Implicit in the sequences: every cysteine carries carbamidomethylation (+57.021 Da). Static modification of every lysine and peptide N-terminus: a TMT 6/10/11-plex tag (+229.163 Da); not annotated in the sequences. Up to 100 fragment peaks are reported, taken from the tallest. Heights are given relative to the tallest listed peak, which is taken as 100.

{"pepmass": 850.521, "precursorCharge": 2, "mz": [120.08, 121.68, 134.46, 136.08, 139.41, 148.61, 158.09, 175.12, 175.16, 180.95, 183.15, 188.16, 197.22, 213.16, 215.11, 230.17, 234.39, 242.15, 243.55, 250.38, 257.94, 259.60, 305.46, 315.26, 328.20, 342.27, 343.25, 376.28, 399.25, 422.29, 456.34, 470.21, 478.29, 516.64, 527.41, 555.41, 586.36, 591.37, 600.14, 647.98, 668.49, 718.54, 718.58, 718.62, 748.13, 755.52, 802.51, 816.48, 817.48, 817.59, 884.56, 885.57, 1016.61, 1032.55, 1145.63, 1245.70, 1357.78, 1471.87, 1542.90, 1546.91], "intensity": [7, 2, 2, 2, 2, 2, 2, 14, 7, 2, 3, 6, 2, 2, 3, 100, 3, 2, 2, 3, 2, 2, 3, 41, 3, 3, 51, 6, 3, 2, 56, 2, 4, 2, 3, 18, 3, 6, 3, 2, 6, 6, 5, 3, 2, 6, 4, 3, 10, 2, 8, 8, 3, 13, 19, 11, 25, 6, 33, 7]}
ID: ILVLSEMVGAIIGR
Assignment confidence: 0.99
Calculated mass: 1699.0269 Da
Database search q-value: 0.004
Precursor neutral mass: 1699.027 Da
Fragment matches:
  158.09 y1-17
  175.12 y1
  213.16 int LV
  215.11 y2-17
  230.17 cleaved tag
  242.15 int GAI
  315.26 a1
  328.20 y3-17
  343.25 b1
  456.34 b2
  527.41 a3
  555.41 b3
  586.36 y6
  668.49 b4
  755.52 b5
  816.48 y8
  884.56 b6
  885.57 b6 M+1
  1032.55 y10
  1145.63 y11
  1357.78 y13

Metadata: Enzyme: trypsin. Measured on Q Exactive HF. Multiply charged fragments may be listed at their singly charged m/z, since the data were charge-deconvoluted.